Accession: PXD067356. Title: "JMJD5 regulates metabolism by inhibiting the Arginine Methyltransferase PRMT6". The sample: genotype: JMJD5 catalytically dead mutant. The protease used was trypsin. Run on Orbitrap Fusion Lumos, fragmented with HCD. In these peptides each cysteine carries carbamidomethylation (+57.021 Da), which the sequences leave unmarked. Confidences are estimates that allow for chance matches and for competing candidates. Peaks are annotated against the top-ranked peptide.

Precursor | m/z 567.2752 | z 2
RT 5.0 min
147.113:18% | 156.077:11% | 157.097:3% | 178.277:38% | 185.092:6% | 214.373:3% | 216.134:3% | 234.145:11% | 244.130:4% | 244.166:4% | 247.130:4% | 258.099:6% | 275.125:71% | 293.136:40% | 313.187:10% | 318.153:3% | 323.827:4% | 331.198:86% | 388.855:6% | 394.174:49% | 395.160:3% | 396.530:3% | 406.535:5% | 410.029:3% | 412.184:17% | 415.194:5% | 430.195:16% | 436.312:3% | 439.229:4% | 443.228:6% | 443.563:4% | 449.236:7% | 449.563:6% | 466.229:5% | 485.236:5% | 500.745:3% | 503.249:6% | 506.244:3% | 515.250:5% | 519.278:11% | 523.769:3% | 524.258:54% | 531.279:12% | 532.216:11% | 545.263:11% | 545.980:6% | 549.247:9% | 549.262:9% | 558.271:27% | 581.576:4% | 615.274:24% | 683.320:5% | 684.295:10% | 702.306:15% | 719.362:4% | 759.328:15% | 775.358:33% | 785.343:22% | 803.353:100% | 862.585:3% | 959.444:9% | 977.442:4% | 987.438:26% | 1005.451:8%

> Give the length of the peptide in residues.
It has 10 residues.

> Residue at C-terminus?
K = lysine.

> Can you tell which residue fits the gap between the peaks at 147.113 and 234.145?
The difference is 87.032, which corresponds to serine (S), residue mass 87.032.

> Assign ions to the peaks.
- y1, 147.11
- int PS-CO, 157.10
- int PS, 185.09
- y2-H2O, 216.13
- y2, 234.15
- y3-H2O, 313.19
- y3, 331.20
- b3, 415.19
- y5, 519.28
- precursor-H2O^2+, 558.27
- b5, 615.27
- b6-H2O, 684.30
- b6, 702.31
- y7, 719.36
- a7, 775.36
- b7-H2O, 785.34
- b7, 803.35
- a9, 959.44
- y9, 977.44
- b9, 987.44

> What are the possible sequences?
REEAESTPSK (almost certain)

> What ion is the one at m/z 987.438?
The peak at m/z 987.438 comes from b9, that is, the first 9 residues (REEAESTPS), charge 1+.

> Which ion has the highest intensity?
Identity of m/z 803.353: b7 - the first 7 residues (REEAEST), charge 1+.